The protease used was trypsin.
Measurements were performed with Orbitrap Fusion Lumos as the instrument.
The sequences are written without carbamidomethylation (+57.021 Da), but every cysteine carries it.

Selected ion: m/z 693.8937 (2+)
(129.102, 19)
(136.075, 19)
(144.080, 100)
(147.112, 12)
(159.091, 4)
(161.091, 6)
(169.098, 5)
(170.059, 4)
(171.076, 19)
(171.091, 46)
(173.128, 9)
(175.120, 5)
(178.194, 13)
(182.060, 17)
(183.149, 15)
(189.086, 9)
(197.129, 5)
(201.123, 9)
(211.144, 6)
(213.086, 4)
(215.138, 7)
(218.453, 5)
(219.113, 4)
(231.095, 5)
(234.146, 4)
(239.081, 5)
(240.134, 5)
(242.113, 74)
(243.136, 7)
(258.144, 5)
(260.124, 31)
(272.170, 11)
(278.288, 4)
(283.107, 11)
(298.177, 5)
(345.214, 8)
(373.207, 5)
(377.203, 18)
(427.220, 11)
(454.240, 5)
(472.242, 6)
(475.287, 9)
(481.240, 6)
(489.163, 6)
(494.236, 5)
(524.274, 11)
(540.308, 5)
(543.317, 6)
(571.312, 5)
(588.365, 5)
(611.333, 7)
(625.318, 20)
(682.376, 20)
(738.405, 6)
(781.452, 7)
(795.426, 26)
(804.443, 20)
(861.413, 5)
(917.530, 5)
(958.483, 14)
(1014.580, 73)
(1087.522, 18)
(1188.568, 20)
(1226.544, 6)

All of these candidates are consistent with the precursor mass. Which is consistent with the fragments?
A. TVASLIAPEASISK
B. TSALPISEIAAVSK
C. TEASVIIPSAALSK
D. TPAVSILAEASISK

B
Match counts for b and y ions: 3 for A, 10 for B, 3 for C and 2 for D.

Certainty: secure, 99%
Fragment annotation:
242.113	b3-H2O
1014.580	y10
260.124	b3
804.443	y8
129.102	y1-H2O
171.076	b2-H2O
147.112	y1
427.220	internal-PISE
189.086	b2
475.287	y5
345.214	a4
161.091	a2
298.177	internal-PIS
258.144	internal-AVS
240.134	internal-AVS-H2O
588.365	y6
917.530	y9
373.207	b4
234.146	y2